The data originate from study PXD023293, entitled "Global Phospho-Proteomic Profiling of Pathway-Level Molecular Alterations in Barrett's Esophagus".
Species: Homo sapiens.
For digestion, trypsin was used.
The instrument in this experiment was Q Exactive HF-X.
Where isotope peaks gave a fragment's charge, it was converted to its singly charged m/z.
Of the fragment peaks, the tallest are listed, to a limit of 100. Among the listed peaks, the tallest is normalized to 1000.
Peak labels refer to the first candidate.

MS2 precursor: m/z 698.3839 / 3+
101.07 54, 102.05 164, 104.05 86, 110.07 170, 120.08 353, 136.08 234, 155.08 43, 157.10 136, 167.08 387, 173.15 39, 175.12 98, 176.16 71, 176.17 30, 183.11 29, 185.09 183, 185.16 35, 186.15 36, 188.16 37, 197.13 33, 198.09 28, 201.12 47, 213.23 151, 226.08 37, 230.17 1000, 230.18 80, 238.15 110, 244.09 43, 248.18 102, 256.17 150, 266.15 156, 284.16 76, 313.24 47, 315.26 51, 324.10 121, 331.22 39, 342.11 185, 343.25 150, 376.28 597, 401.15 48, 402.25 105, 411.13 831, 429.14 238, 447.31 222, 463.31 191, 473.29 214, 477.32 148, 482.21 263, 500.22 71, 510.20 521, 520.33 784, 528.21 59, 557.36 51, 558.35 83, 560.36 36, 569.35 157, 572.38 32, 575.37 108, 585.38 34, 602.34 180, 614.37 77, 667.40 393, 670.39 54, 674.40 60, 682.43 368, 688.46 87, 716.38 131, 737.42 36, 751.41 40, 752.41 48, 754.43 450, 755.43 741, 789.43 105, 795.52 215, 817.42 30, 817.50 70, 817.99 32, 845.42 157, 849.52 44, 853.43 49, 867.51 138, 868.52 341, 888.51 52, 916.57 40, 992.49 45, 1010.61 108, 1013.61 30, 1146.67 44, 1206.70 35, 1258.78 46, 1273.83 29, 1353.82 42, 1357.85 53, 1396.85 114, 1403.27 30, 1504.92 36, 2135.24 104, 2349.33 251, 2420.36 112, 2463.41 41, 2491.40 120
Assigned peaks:
  376.28 y(1)
  477.32 y(2)
  853.43 y(5)
  343.25 b(1)
  569.35 b(3)
  682.43 b(4)
  795.52 b(5)
  1010.61 b(8)
  560.36 y(3)-CH4SO
  674.40 y(4)-CH4SO
  789.43 y(5)-CH4SO
  315.26 a(1)
  102.05 E immonium
  104.05 M immonium
  230.17 cleaved tag
Possible identities:
1) (+229.16)-IPELLASGMVDNM(+15.99)TK(+229.16) [very likely, 90%]
PTMs: a TMT 6/10/11-plex tag on the N-terminus, oxidation on M13 and a TMT 6/10/11-plex tag on K15; Chemical formula: C85[13C]8H159N19[15N]2O28S2; Calculated monoisotopic mass: 2092.1314 Da; Mass error: -0.7 ppm; Backbone bonds with an ion: 8 of 14; Protein match: Leukocyte elastase inhibitor (SERPINB1, P30740); Protein positions: 144-158; Species: Homo sapiens